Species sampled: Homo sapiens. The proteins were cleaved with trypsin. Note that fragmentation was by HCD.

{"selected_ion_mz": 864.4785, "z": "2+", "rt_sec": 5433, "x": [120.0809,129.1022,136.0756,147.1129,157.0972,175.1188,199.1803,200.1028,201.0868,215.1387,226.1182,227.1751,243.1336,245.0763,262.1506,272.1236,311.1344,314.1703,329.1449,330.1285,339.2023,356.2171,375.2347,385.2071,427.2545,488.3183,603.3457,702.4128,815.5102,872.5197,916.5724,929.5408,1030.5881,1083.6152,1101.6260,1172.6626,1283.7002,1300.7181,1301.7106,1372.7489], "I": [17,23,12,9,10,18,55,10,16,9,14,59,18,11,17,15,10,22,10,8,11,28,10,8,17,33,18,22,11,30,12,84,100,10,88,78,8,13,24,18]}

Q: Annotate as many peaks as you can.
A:
- 175.1188: y1
- 199.1803: a2
- 201.0868: int EA
- 215.1387: int LE-CO
- 227.1751: b2
- 243.1336: int LE
- 262.1506: y2
- 272.1236: int AQ[Deamidated]A
- 314.1703: int LEA
- 330.1285: int EAQ[Deamidated]
- 356.2171: b3
- 375.2347: y3
- 385.2071: int GIVD
- 427.2545: b4
- 488.3183: y4
- 603.3457: y5
- 702.4128: y6
- 872.5197: y8
- 929.5408: y9
- 1030.5881: y10
- 1083.6152: y11-H2O
- 1101.6260: y11
- 1172.6626: y12
- 1283.7002: y13-H2O
- 1301.7106: y13
- 1372.7489: y14

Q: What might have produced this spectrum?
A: LLEAQ[Deamidated]AATGGIVDLLSR (99%)